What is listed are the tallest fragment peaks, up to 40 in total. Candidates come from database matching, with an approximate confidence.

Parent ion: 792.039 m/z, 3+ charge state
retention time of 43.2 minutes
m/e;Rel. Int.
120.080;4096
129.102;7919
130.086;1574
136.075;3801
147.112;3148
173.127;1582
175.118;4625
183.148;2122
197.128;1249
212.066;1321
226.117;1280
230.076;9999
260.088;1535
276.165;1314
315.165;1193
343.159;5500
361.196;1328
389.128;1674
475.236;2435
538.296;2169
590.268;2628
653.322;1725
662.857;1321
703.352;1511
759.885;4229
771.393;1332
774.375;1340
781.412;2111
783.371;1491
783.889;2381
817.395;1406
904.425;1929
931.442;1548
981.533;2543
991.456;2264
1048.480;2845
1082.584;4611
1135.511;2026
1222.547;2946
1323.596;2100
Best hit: DNLLGPQANQTSSGSSNIDNWR
ID confidence: 99%
Formula: C97H152N32O38 | Monoisotopic mass: 2373.0945 Da | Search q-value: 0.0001 | Measured neutral mass: 2373.095 Da | Order not fixed by the main ion series: D1-N2, L4-Q10
Ion assignments: b2 at 230.076, b3 at 343.159, y1 at 175.118, y11 at 1222.547, y9 at 1048.480, y4 at 590.268, y3 at 475.236, y8 at 991.456, y12 at 1323.596, y10 at 1135.511, y7 at 904.425, y5 at 703.352, y6 at 817.395, y2 at 361.196, b2-18 at 212.066, internal PQ at 226.117, a3 at 315.165
Likely also present: SGDELTSLKDYVTR (2+, m/z 792.40): b3 at 260.088, y2 at 276.165, b4 at 389.128, y4 at 538.296, y5 at 653.322, y8 at 981.533, y9 at 1082.584

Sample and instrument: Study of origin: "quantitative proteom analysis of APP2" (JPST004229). Sample: Arabidopsis thaliana. Proteolysis: trypsin. Acquired on Orbitrap Exploris 480 with HCD.